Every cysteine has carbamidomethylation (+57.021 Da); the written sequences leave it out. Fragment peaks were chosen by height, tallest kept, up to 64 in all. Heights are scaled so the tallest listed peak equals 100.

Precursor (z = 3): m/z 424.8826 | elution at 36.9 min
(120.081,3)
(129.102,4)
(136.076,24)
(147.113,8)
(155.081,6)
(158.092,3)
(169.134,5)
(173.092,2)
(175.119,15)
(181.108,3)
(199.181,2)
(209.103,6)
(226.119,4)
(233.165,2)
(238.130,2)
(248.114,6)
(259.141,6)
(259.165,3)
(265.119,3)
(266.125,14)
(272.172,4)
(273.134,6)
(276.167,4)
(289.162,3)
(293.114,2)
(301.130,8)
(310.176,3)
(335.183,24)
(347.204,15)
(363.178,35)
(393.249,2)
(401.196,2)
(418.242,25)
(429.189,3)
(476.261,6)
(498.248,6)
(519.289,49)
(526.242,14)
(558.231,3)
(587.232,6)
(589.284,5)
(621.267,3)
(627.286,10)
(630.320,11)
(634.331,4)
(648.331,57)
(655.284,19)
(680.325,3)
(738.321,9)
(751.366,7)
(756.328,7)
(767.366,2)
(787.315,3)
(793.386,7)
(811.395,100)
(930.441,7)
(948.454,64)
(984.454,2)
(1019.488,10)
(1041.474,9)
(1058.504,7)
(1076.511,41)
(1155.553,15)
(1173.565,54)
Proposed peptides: no confident match
Precursor neutral mass: 1271.626 Da

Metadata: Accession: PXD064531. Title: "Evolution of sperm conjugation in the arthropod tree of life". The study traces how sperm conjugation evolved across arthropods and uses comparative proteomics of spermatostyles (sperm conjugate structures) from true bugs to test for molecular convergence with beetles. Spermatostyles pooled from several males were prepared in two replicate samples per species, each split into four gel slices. Experimental condition: organism: Cuerna striata; material: spermatostyles (pooled from several males); extract: SDS-PAGE gel slice, in-gel tryptic digest; fraction: gel slice 2. Protease for the digest: trypsin. These spectra were measured on Orbitrap Fusion Lumos.